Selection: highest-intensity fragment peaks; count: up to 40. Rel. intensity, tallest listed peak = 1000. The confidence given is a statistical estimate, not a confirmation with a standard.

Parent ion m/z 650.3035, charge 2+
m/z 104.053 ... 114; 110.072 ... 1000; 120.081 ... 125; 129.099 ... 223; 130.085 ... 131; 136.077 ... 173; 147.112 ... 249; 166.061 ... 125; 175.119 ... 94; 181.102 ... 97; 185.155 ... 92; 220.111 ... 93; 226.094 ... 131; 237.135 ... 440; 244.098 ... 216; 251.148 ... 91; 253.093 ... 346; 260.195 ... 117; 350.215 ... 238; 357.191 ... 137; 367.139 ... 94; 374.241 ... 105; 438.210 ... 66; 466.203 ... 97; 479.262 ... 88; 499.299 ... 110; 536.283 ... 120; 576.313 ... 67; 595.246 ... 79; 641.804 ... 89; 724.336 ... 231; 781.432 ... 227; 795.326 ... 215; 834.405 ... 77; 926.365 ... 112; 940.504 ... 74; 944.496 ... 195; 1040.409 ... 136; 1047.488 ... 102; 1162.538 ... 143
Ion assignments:
147.112 y1 +K
260.195 y2 +L
374.241 y3 +N
576.313 y5 +AM
834.405 y7 +EE
1162.538 y10 +DNV
253.093 b2 +HD
367.139 b3 +N
466.203 b4 +V
595.246 b5 +E
795.326 b7 +EA
926.365 b8 +M
1040.409 b9 +N
130.085 y1-17
438.210 a4
104.053 immonium M
110.072 immonium H
Matches: {"HDNVEEAMNLK": "firm"}
Mods: none | Molecular formula: C53H86N16O20S | Precursor error: -0.0 ppm | Intensity explained: 47% | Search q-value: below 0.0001 | Protein's organism: Gallus gallus | Residues whose order the peaks leave open: none

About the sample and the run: Source species: Gallus gallus. Experimental condition: strain: specific-pathogen-free White Leghorn; material: spleen; time: 4 days post-infection. Proteins were proteolysed with trypsin. For these measurements the instrument was Q Exactive.